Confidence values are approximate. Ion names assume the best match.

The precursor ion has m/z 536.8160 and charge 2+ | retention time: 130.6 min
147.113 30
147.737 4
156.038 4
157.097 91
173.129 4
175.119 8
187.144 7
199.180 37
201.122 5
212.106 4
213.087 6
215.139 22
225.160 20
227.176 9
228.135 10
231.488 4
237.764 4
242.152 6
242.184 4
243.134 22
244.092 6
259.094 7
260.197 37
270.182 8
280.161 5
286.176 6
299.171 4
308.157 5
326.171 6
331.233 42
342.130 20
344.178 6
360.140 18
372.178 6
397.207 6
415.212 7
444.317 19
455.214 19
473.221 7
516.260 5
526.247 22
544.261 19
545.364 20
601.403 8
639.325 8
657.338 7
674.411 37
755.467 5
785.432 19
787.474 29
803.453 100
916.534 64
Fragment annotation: y_1 = 147.113; b_2 = 157.097; int LS-CO = 173.129; int LL-CO = 199.180; int LS = 201.122; int LL = 227.176; a_3 = 242.184; y_2 = 260.197; b_3 = 270.182; y_7-H2O = 785.432; y_7 = 803.453; y_8 = 916.534
Candidate: GVLSDDLLLK (very strong, 98%)
Molecular formula: C48H85N11O16
Calculated mass: 1071.6176 Da
Error: -0.1 ppm
Explained intensity: 47%
Bond coverage: 4 of 9
From protein: Spermatogenesis-associated protein 2-like protein (SPATA2L, Q8IUW3)
Position in protein: 113-122
Organism: Homo sapiens
Observed mass: 1071.617 Da
Residues the ladder does not order: G1-V2, S4-L8

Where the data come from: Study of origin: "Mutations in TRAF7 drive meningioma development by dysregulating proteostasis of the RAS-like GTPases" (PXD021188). Sample organism: Homo sapiens. Recorded for this sample: material: primary meningeal cells; extract: tryptic digest, total proteome. The sample was digested using trypsin. The instrument in this experiment was Q Exactive HF.